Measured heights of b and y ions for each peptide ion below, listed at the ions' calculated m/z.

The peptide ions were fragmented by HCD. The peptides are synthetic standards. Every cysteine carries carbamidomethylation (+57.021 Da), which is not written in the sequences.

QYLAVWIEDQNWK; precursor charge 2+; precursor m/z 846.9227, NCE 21
147.113 5 y1
292.129 22 b2
333.192 4 y2
405.213 23 b3
447.235 6 y3
476.250 23 b4
559.767 2 y8++
575.319 35 b5
609.301 2 y9++
644.820 1 y10++
690.321 11 y5
701.362 3 y11++
761.398 13 b6
819.363 34 y6
874.482 8 b7
932.447 41 y7
1003.525 3 b8
1118.526 100 y8
1217.595 30 y9
1246.610 1 b10
1288.632 22 y10
1360.653 2 b11
1401.716 16 y11
1546.733 1 b12

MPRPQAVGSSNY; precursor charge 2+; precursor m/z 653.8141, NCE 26
182.081 42 y1
296.124 36 y2
383.156 12 y3
385.202 23 b3
390.713 7 b7++
419.224 9 b8++
462.740 14 b9++
506.256 16 b10++
527.210 13 y5
563.277 26 b11++
588.294 6 y11++
626.278 12 y6
681.350 29 b6
780.419 100 b7
837.440 41 b8
922.427 13 y9
924.472 44 b9
1011.504 57 b10
1125.547 35 b11
1175.580 8 y11

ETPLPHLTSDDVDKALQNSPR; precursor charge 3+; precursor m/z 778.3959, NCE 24
231.098 10 b2
328.150 5 b3
441.234 10 b4
457.264 10 y8++
564.312 10 y10++
601.305 5 y5
621.826 10 y11++
714.389 10 y6
773.379 20 y14++
785.426 10 y7
829.921 10 y15++
898.450 5 y16++
946.977 100 y17++
1052.045 40 y19++

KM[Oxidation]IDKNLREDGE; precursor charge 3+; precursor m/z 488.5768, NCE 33
148.060 77 y1
195.114 12 b3++
205.082 33 y2
276.138 9 b2
373.697 12 b6++
389.222 12 b3
480.741 21 y8++
504.249 33 b4
538.254 21 y9++
572.811 12 b9++
594.796 53 y10++
605.253 44 y5
630.324 44 b10++
632.344 19 b5
658.835 81 b11++
668.314 100 y11++
718.337 67 y6
832.380 53 y7
960.474 12 y8

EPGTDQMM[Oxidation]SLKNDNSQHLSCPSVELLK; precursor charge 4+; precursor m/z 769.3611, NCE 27
147.113 43 y1
227.103 11 b2
260.197 21 y2
284.124 4 b3
373.281 11 y3
502.324 14 y4
573.315 4 y10++
641.845 32 y11++
656.998 11 y17+++
723.704 11 y19+++
749.390 7 y13++
772.716 25 y20+++
785.477 43 y7
806.412 21 y14++
816.396 39 y21+++
859.082 50 y22+++
863.925 4 y15++
897.424 100 y23+++
901.388 7 b24+++
920.947 25 y16++
931.107 14 y24+++
945.507 11 y8
950.114 61 y25+++
982.465 4 y26+++
984.994 18 y17++
1032.539 71 y9
1041.536 14 y18++
1085.052 11 y19++
1145.623 25 y10
1158.570 4 y20++
1282.682 11 y11

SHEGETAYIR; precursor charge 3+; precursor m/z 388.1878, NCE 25
175.119 25 y1
225.098 19 b2
226.137 9 y3++
261.655 2 y4++
270.606 2 b5++
288.203 41 y2
321.130 4 b6++
354.141 11 b3
411.162 9 b4
451.266 100 y3
522.303 38 y4
540.205 24 b5
623.351 7 y5
641.253 19 b6
712.290 7 b7

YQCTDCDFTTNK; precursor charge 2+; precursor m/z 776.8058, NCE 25
147.113 4 y1
261.156 8 y2
292.129 77 b2
362.203 12 y3
452.160 17 b3
463.251 14 y4
553.208 2 b4
610.320 8 y5
631.245 18 y10++
668.234 4 b5
695.274 12 y11++
725.346 6 y6
885.377 13 y7
943.292 3 b7
1000.404 19 y8
1090.360 2 b8
1101.452 30 y9
1191.408 1 b9
1261.482 100 y10

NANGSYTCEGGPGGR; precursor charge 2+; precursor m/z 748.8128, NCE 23
175.119 4 y1
186.087 29 b2
232.140 5 y2
300.130 16 b3
357.152 13 b4
386.215 28 y4
443.236 18 y5
444.184 17 b5
500.258 36 y6
599.251 10 y12++
607.247 11 b6
629.300 18 y7
656.273 100 y13++
691.791 23 y14++
708.295 8 b7
789.331 42 y8
890.378 70 y9
997.368 13 b9
1053.442 47 y10
1111.411 8 b11
1140.474 26 y11
1197.495 46 y12
1265.485 3 b13
1311.538 13 y13

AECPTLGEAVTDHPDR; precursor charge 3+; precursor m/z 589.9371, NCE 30
175.119 18 y1
201.087 31 b2
262.632 3 y4++
361.118 31 b3
370.670 3 y6++
387.199 24 y3
455.723 8 y8++
524.258 34 y4
548.755 36 y10++
605.297 22 y11++
639.284 9 y5
655.820 17 y12++
704.347 100 y13++
729.324 4 b7
740.332 34 y6
784.362 25 y14++
839.401 19 y7
858.366 2 b8
910.438 19 y8
1039.480 6 y9
1096.502 18 y10
1209.586 8 y11